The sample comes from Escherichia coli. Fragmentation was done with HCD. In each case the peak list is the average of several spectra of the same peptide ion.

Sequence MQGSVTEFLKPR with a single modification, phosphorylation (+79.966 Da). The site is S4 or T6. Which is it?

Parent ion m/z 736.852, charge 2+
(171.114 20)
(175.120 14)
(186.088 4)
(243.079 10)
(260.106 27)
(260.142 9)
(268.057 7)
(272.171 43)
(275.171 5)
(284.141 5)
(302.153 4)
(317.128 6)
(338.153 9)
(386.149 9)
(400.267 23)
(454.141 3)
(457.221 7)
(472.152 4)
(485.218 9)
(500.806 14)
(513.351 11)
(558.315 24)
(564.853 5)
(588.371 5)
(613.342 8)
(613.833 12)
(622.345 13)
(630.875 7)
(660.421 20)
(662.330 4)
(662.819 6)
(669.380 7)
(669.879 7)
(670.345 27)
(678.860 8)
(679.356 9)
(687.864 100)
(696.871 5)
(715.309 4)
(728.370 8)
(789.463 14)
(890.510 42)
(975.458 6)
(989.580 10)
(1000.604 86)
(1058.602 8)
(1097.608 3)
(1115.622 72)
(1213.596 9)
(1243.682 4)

Ion(s) y7 at 890.510 and y8 at 989.580: match for S4, no match for T6. It sits on S4: MQGS[Phospho]VTEFLKPR.

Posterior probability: 0.99
Annotation: y1 175.12, internal QG 186.09, b2-NH3 243.08, b2 260.11, y2 272.17, b3 317.13, b4-H3PO4 386.15, y3 400.27, b5-H3PO4 485.22, y4 513.35, y10-H3PO4²⁺ 558.32, y11-H3PO4²⁺ 622.35, y5 660.42, y11-H2O²⁺ 662.33, y11-NH3²⁺ 662.82, precursor-H3PO4²⁺ 687.86, b7-H3PO4 715.31, y6 789.46, y7 890.51, b9-H3PO4 975.46, y8 989.58, y9-H3PO4 1058.60, y10-H3PO4 1115.62, y10 1213.60, y11-H3PO4 1243.68